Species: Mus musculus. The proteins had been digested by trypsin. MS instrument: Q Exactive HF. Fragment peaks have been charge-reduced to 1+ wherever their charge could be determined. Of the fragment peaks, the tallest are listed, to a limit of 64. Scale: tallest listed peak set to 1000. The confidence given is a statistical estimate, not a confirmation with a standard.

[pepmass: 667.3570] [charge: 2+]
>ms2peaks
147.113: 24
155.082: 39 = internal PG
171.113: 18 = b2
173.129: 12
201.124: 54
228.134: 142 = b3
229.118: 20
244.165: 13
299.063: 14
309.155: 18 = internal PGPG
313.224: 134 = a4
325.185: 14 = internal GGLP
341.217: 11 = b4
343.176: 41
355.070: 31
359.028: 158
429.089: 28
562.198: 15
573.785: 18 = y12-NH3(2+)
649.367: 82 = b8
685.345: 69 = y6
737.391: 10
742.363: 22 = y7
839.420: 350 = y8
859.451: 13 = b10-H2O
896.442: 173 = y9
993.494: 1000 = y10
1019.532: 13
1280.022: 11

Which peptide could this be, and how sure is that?
- LGGLPGPGPMANPR: secure

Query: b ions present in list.
b2, b3, b4 and b8.

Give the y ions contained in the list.
y6, y7, y8, y9 and y10.